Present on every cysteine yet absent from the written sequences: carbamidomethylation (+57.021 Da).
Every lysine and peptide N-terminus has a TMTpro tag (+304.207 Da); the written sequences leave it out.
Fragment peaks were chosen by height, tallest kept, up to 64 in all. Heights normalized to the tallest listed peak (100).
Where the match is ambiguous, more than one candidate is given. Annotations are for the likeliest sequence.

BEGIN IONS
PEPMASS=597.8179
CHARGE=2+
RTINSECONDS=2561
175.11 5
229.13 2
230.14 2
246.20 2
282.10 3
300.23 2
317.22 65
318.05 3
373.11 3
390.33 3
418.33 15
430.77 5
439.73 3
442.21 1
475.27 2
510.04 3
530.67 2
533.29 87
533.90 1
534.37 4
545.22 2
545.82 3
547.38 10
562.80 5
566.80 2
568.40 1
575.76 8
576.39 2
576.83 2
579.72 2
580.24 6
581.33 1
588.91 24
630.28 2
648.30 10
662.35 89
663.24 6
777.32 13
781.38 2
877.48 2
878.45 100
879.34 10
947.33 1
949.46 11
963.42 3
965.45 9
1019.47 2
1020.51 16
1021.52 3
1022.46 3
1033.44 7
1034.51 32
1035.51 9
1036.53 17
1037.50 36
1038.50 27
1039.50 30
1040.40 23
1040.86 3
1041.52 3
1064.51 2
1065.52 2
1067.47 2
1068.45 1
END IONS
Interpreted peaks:
175.11  y1 +R
246.20  y2 +A
317.22  y3 +A
533.29  y5 +TD
648.30  y6 +D
777.32  y7 +E
418.33  b1 +I
547.38  b2 +E
662.35  b3 +D
878.45  b5 +TD
949.46  b6 +A
1020.51  b7 +A
300.23  y3-NH3
630.28  y6-H2O
390.33  a1
588.91  precursor-H2O 2+
663.24  b3 isotope
879.34  b5 isotope
1021.52  b7 isotope
Call: IEDTDAAR
ID confidence: 0.99
Other contenders: nothing close
Mods: only the fixed ones; Theoretical neutral mass: 1193.6213 Da; Mass error: -0.0 ppm; Bonds covered: 6 of 7; Protein match: Glutamate--tRNA ligase (gltX, A0ABY3WJG5); Protein positions: 45-52; Order taken from the database: T4-D5

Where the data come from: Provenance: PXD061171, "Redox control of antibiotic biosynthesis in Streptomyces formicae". Sample: Streptomyces formicae. The sample: material: whole-cell biomass; medium: SFM agar; time: 5 days growth. The enzyme used for digestion was trypsin. Run on Orbitrap Eclipse, fragmented with CID. Low-resolution MS/MS; allow 0.5 m/z on fragment masses.